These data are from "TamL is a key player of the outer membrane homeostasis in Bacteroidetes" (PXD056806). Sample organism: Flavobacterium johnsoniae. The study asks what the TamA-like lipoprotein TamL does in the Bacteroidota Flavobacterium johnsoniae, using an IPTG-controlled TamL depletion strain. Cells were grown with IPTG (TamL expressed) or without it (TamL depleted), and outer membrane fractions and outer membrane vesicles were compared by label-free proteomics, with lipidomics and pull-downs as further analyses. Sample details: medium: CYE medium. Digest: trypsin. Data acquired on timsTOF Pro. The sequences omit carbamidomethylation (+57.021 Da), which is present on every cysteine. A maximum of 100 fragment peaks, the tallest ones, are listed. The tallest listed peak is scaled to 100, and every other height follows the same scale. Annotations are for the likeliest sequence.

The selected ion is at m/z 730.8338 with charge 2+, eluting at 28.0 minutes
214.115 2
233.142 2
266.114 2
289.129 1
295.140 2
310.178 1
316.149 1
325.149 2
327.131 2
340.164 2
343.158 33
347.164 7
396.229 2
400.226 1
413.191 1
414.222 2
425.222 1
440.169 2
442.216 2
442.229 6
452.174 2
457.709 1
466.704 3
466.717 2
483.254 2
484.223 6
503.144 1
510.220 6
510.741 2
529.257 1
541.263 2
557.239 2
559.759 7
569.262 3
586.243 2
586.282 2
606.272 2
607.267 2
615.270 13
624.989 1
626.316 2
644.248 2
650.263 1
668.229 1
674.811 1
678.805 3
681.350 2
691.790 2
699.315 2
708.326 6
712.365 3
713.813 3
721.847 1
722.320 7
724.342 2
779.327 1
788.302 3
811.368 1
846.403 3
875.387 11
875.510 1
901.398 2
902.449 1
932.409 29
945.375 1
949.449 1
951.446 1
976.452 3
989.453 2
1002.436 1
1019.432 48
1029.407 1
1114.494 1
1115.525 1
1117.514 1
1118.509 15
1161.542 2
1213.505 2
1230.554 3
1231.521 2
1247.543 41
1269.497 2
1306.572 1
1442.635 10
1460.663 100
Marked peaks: y_3 +DGR 347.164 | y_4 +H 484.223 | y_5 +M 615.270 | y_7 +PY 875.387 | y_8 +G 932.409 | y_8 2+ 466.704 | y_9 +S 1019.432 | y_9 2+ 510.220 | y_10 +V 1118.509 | y_10 2+ 559.759 | y_11 +E 1247.543 | b_2 +NV 214.115 | b_3 +E 343.158 | b_4 +V 442.229 | b_5 +S 529.257 | b_6 +G 586.282 | b_8 +PY 846.403 | b_10 +MH 1114.494 | y_8-H2O 2+ 457.709 | b_3-H2O 325.149 | b_6-NH3 569.262 | b_11-H2O 2+ 606.272 | b_12-NH3 1269.497 | precursor-NH3 2+ 722.320 | int EVS 316.149 | int PYMHD 644.248
Peptide call: NVEVSGPYMHDGR [0.99]
Chemical formula: C61H93N19O21S
Calculated mass: 1459.6514 Da
Bond coverage: 8 of 12
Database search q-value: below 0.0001